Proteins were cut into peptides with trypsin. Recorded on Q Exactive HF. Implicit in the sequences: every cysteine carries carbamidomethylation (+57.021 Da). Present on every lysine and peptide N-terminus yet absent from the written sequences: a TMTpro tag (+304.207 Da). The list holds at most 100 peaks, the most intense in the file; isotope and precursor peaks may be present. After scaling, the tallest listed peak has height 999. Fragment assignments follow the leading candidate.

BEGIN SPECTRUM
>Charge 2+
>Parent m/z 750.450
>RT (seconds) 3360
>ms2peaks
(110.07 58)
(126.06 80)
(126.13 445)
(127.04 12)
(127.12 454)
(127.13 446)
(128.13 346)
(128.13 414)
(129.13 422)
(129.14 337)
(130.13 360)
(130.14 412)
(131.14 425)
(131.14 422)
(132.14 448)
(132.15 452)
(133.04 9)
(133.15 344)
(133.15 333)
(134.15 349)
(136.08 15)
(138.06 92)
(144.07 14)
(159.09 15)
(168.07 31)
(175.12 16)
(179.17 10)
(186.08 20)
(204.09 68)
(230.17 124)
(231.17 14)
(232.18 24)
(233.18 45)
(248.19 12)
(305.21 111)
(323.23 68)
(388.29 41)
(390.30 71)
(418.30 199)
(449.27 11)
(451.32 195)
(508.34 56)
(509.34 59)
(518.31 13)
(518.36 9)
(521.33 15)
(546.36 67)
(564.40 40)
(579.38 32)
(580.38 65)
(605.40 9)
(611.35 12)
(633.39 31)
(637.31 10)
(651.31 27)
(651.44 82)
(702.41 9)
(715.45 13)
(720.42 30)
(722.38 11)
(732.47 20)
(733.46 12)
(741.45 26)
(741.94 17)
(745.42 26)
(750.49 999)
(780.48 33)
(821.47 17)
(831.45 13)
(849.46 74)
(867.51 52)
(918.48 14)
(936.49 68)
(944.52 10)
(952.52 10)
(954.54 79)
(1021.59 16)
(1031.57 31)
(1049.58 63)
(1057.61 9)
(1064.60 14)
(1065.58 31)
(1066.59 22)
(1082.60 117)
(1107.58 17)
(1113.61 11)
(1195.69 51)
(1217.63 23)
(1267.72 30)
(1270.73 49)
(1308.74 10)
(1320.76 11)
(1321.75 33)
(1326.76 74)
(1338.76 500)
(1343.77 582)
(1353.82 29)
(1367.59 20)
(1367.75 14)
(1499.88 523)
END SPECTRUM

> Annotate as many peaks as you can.
451.32 (y_1 +K), 564.40 (y_2 +L), 651.44 (y_3 +S), 780.48 (y_4 +E), 867.51 (y_5 +S), 954.54 (y_6 +S), 1082.60 (y_7 +Q), 418.30 (b_1 +I), 546.36 (b_2 +Q), 633.39 (b_3 +S), 720.42 (b_4 +S), 849.46 (b_5 +E), 936.49 (b_6 +S), 1049.58 (b_7 +L), 1064.60 (y_7-H2O), 1065.58 (y_7-NH3), 702.41 (b_4-H2O), 831.45 (b_5-H2O), 918.48 (b_6-H2O), 1031.57 (b_7-H2O), 390.30 (a_1), 518.36 (a_2), 605.40 (a_3), 821.47 (a_5), 1021.59 (a_7), 741.45 (parent-H2O++), 741.94 (parent-NH3++), 1499.88 (parent), 305.21 (tag ion), 126.13 (reporter ion), 127.12 (reporter ion), 127.13 (reporter ion), 128.13 (reporter ion), 128.13 (reporter ion), 129.13 (reporter ion), 129.14 (reporter ion), 130.13 (reporter ion), 130.14 (reporter ion), 131.14 (reporter ion), 131.14 (reporter ion), 132.14 (reporter ion), 132.15 (reporter ion), 133.15 (reporter ion), 133.15 (reporter ion), 134.15 (reporter ion)

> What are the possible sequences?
{"IQSSESLK": "99%"}

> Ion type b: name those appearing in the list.
b1, b2, b3, b4, b5, b6 and b7.

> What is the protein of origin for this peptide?
RIKEN cDNA D430041D05 gene like (G2, A0A8I6GJS5), residues 1139 to 1146.

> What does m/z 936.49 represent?
It is b_6 at m/z 936.49: the first 6 residues (IQSSES), charge 1+.

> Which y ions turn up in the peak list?
y1, y2, y3, y4, y5, y6 and y7.